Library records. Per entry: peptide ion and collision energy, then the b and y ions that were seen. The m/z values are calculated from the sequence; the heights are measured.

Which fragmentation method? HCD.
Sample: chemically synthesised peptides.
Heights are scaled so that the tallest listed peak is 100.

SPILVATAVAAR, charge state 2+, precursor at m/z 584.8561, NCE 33
1. (175.119, 7) y1
2. (185.092, 29) b2
3. (246.156, 2) y2
4. (298.176, 54) b3
5. (317.193, 4) y3
6. (411.260, 34) b4
7. (416.262, 7) y4
8. (487.299, 11) y5
9. (510.329, 9) b5
10. (541.340, 1) y11++
11. (581.366, 2) b6
12. (588.346, 31) y6
13. (659.383, 93) y7
14. (758.452, 100) y8
15. (871.536, 76) y9
16. (984.620, 22) y10
17. (994.593, 1) b11
18. (1081.673, 1) y11

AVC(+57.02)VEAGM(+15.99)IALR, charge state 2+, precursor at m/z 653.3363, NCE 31
1. (171.113, 51) b2
2. (175.119, 43) y1
3. (288.203, 15) y2
4. (359.240, 13) y3
5. (374.213, 1) y7++
6. (472.324, 16) y4
7. (488.268, 5) y9++
8. (568.284, 3) y10++
9. (617.818, 6) y11++
10. (619.360, 14) y5
11. (630.292, 2) b6
12. (676.381, 59) y6
13. (687.313, 2) b7
14. (747.418, 59) y7
15. (834.348, 1) b8
16. (876.461, 100) y8
17. (947.432, 1) b9
18. (975.529, 41) y9
19. (1018.470, 1) b10
20. (1135.560, 1) y10

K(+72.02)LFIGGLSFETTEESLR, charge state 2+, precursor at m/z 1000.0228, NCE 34
1. (175.119, 97) y1
2. (314.207, 57) b2
3. (461.276, 62) b3
4. (633.320, 19) y5
5. (812.909, 16) b14++
6. (835.416, 15) y7
7. (1111.527, 22) y9
8. (1198.559, 54) y10
9. (1311.643, 17) y11
10. (1368.664, 33) y12
11. (1425.686, 100) y13
12. (1538.770, 20) y14
13. (1624.810, 44) b14
14. (1685.838, 23) y15

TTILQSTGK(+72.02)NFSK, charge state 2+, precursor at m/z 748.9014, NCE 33
1. (147.113, 5) y1
2. (203.103, 37) b2
3. (234.145, 12) y2
4. (316.187, 31) b3
5. (376.701, 1) y6++
6. (381.213, 12) y3
7. (427.224, 1) y7++
8. (429.271, 10) b4
9. (495.256, 28) y4
10. (557.329, 2) b5
11. (591.312, 1) y10++
12. (695.372, 8) y5
13. (752.394, 30) y6
14. (853.441, 33) y7
15. (940.473, 100) y8
16. (1068.532, 47) y9
17. (1181.616, 58) y10
18. (1294.700, 12) y11

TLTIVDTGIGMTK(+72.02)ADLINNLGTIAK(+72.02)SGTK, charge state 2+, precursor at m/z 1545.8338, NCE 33
1. (215.139, 99) b2
2. (316.187, 64) b3
3. (392.214, 54) y4
4. (592.330, 39) y5
5. (663.367, 100) y6
6. (776.451, 33) y7
7. (934.520, 98) y9
8. (1161.647, 42) y11
9. (1275.690, 70) y12
10. (1888.039, 35) y17

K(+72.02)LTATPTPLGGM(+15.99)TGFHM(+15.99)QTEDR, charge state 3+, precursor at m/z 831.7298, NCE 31
1. (175.119, 67) y1
2. (210.098, 1) y3++
3. (290.146, 28) y2
4. (314.207, 100) b2
5. (398.169, 2) y6++
6. (415.255, 67) b3
7. (419.188, 10) y3
8. (466.698, 1) y7++
9. (486.292, 14) b4
10. (498.292, 3) b9++
11. (520.236, 11) y4
12. (555.314, 1) b11++
13. (568.743, 1) y9++
14. (587.340, 18) b5
15. (684.393, 3) b6
16. (721.295, 5) y12++
17. (749.806, 12) y13++
18. (785.440, 1) b7
19. (795.330, 12) y6
20. (806.348, 5) y14++
21. (854.875, 72) y15++
22. (905.398, 9) y16++
23. (923.447, 9) b17++
24. (932.389, 14) y7
25. (953.925, 62) y17++
26. (995.577, 1) b9
27. (1004.449, 10) y18++
28. (1039.967, 1) y19++
29. (1079.458, 3) y8
30. (1090.491, 9) y20++
31. (1136.479, 5) y9
32. (1147.033, 1) y21++
33. (1237.527, 6) y10
34. (1384.562, 1) y11
35. (1441.583, 3) y12
36. (1498.605, 11) y13
37. (1611.689, 1) y14
38. (1708.742, 5) y15
39. (1809.789, 1) y16

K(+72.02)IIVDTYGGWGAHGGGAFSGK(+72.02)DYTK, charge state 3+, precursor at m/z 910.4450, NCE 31
1. (147.113, 10) y1
2. (248.160, 17) y2
3. (314.207, 100) b2
4. (411.224, 38) y3
5. (427.292, 40) b3
6. (510.274, 1) b9++
7. (526.251, 10) y4
8. (526.360, 5) b4
9. (573.277, 1) y10++
10. (641.387, 1) b5
11. (698.828, 10) y13++
12. (726.367, 2) y5
13. (734.347, 1) y14++
14. (742.435, 2) b6
15. (762.857, 11) y15++
16. (764.383, 2) b14++
17. (783.388, 8) y6
18. (821.405, 2) b16++
19. (855.897, 5) y16++
20. (856.923, 5) b17++
21. (870.420, 11) y7
22. (884.408, 11) y17++
23. (905.498, 1) b7
24. (912.919, 18) y18++
25. (962.519, 1) b8
26. (994.450, 13) y19++
27. (1002.484, 1) b20++
28. (1017.489, 13) y8
29. (1019.541, 1) b9
30. (1044.974, 26) y20++
31. (1088.526, 1) y9
32. (1102.488, 34) y21++
33. (1145.547, 4) y10
34. (1152.022, 31) y22++
35. (1160.056, 1) b22++
36. (1202.569, 4) y11
37. (1205.620, 1) b10
38. (1208.564, 48) y23++
39. (1241.587, 2) b23++
40. (1259.590, 26) y12
41. (1265.106, 4) y24++
42. (1396.649, 16) y13
43. (1467.686, 5) y14
44. (1524.708, 9) y15
45. (1710.787, 1) y16
46. (1767.808, 1) y17
47. (1824.830, 2) y18
48. (1987.893, 2) y19